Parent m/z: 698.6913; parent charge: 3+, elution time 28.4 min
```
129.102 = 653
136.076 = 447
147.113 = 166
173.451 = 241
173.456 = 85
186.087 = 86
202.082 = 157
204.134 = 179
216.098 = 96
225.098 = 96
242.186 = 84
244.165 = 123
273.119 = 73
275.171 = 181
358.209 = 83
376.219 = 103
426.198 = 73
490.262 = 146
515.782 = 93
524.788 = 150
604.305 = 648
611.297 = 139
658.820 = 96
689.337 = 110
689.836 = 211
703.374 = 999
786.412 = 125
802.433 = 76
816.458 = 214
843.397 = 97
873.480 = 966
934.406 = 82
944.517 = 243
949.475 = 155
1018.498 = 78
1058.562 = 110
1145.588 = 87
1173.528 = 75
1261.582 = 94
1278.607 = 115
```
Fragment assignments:
y7 703.374
y9 873.480
y1-H2O 129.102
y6 604.305
immonium Y 136.076
y10 944.517
y8 816.458
y3 275.171
y2 204.134
y1 147.113
int(NS) 202.082
b9 949.475
y5 490.262
b12++ 611.297
b8 786.412
b13 1278.607
y11 1058.562
y4 376.219
int(NT) 216.098
b13-NH3 1261.582
y12 1145.588
int(AN) 186.087
b2 242.186
y4-H2O 358.209
b10-H2O 1018.498
int(ANS) 273.119
Peptide call: IKANSNTGYSNAGLVNNTAGK
Assignment confidence: confident
Modifications: none
Formula: C87H144N28O32
Error: +0.9 ppm
Matched intensity: 80%
Bond coverage: 14 of 20
Protein match: Ribonucleotide reductase of class III (Anaerobic), large subunit (nrdD, A0AA86AIQ1)
Residues: 119-139
Organism: Sulfurospirillum multivorans

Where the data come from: Organisms in this study: Sulfurospirillum multivorans and Sulfurospirillum cavolei NBRC 109482. Recorded for this sample: material: cells; extract: crude extract, short SDS gel cleanup. Proteins were digested with trypsin. Measured on Orbitrap Fusion (HCD).